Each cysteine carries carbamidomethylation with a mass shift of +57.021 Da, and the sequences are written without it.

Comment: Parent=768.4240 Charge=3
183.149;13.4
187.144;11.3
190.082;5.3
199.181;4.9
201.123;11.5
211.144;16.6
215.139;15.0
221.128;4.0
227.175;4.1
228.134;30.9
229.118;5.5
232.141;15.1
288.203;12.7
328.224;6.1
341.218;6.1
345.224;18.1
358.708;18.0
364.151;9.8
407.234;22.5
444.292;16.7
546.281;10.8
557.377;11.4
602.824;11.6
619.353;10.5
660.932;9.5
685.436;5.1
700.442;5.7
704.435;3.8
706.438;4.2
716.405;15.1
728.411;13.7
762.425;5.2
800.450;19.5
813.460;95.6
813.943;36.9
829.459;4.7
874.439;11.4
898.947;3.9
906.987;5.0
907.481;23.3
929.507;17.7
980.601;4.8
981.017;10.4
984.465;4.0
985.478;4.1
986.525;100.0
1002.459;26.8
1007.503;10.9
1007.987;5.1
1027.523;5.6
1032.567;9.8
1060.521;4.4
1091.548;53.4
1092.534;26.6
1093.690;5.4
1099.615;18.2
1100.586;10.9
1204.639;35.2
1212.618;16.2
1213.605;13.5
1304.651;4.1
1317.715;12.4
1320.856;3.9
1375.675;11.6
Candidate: FDRPLVTFDLLGEDQLVLGR
Chance of being right: 0.99
Modifications: none
Precursor mass error: +7.8 ppm
Backbone bonds with an ion: 11 of 19
Fragment annotation:
* 232.141 = y2
* 345.224 = y3
* 444.292 = y4
* 557.377 = y5
* 685.436 = y6
* 929.507 = y8
* 986.525 = y9
* 1099.615 = y10
* 728.411 = b6
* 829.459 = b7
* 1091.548 = b9
* 546.281 = b9^2
* 1204.639 = b10
* 602.824 = b10^2
* 1317.715 = b11
* 341.218 = int. QLV
* 364.151 = int. TFD

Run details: Organism of origin: Homo sapiens. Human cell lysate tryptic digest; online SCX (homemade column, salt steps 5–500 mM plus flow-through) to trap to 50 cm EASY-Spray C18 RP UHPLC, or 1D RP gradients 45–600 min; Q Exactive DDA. The sample: run type: fraction series; material: cell lysate tryptic digest; method: 2D SCX-RP UHPLC-MS/MS, long gradients; fraction: SCX 500 mM salt step. Protease used: trypsin. Fragmentation was carried out by HCD.